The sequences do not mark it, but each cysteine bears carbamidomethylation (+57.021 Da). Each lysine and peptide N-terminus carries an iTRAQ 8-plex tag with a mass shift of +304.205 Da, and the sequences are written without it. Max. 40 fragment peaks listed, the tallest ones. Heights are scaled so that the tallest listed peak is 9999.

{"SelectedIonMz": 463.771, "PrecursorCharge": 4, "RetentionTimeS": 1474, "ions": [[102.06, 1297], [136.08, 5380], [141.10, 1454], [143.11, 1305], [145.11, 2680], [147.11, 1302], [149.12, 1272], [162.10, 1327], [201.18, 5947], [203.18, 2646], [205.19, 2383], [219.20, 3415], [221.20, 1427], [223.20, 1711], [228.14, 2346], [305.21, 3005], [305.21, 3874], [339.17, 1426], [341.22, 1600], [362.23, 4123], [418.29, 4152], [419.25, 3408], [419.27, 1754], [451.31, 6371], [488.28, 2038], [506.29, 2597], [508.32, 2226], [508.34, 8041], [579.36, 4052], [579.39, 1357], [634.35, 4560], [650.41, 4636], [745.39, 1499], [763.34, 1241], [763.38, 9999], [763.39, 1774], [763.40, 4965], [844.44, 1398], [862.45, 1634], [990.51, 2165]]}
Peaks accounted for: 451.31 = y1, 508.34 = y2, 650.41 = y4, 362.23 = b1, 419.25 = b2, 506.29 = b3, 634.35 = b4, 763.39 = b5, 862.45 = b6, 990.51 = b7, 488.28 = b3-H2O, 844.44 = b6-H2O, 305.21 = intact tag
Plausible peptides:
#1 GGSQEVQLVAAGK, 99%
Chemical formula: C66[13C]14H138N22[15N]2O25
Calculated monoisotopic mass: 1851.0675 Da
Bond coverage: 10 of 12
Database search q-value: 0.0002
From protein: Fatty acid synthase (FASN, A0ABI7YDG3)
Position in protein: 630-642
Species: Felis catus

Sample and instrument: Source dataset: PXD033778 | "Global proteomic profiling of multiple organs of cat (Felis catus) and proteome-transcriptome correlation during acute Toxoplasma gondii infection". The sample is from Felis catus. Cleaved with trypsin. For these measurements the instrument was TripleTOF 5600.